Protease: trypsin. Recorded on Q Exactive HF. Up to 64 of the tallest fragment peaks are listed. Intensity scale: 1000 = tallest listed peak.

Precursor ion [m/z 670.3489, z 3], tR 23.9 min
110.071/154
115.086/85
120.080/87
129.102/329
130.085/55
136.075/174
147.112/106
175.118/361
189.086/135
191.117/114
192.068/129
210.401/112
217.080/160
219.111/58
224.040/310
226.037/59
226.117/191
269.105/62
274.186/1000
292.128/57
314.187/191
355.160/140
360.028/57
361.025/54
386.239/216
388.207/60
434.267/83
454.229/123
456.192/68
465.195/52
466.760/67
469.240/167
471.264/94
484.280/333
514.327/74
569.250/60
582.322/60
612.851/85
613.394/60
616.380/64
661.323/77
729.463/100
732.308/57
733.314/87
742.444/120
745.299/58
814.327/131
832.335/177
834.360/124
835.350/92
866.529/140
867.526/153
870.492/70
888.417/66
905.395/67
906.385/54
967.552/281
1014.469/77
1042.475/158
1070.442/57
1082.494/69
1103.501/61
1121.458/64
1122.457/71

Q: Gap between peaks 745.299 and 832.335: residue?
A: Delta = 87.036; match: serine (S) (residue mass 87.032).

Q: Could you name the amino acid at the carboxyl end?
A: Lysine (K)

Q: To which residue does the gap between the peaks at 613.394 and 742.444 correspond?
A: Measured gap 129.050 versus residue mass 129.043: a match to glutamate (E).

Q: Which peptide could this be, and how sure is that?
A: YQQHGMSPLPQEVKPAAK (prob. 99%)

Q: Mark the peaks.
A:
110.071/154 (immonium H)
115.086/85 (n/a)
120.080/87 (n/a)
129.102/329 (y1-H2O+)
130.085/55 (y1-NH3+)
136.075/174 (immonium Y)
147.112/106 (y1+)
175.118/361 (n/a)
189.086/135 (n/a)
191.117/114 (n/a)
192.068/129 (n/a)
210.401/112 (n/a)
217.080/160 (n/a)
219.111/58 (n/a)
224.040/310 (n/a)
226.037/59 (n/a)
226.117/191 (n/a)
269.105/62 (n/a)
274.186/1000 (n/a)
292.128/57 (b2+)
314.187/191 (n/a)
355.160/140 (internal PQE)
360.028/57 (n/a)
361.025/54 (n/a)
386.239/216 (y4+)
388.207/60 (n/a)
434.267/83 (n/a)
454.229/123 (internal PQEV)
456.192/68 (b8-H2O++)
465.195/52 (b8++)
466.760/67 (n/a)
469.240/167 (n/a)
471.264/94 (n/a)
484.280/333 (y9++)
514.327/74 (y5+)
569.250/60 (n/a)
582.322/60 (internal PQEVK)
612.851/85 (n/a)
613.394/60 (y6+)
616.380/64 (n/a)
661.323/77 (n/a)
729.463/100 (n/a)
732.308/57 (n/a)
733.314/87 (n/a)
742.444/120 (y7+)
745.299/58 (b6+)
814.327/131 (b7-H2O+)
832.335/177 (b7+)
834.360/124 (n/a)
835.350/92 (n/a)
866.529/140 (n/a)
867.526/153 (n/a)
870.492/70 (y8+)
888.417/66 (n/a)
905.395/67 (n/a)
906.385/54 (n/a)
967.552/281 (y9+)
1014.469/77 (n/a)
1042.475/158 (b9+)
1070.442/57 (n/a)
1082.494/69 (n/a)
1103.501/61 (n/a)
1121.458/64 (n/a)
1122.457/71 (n/a)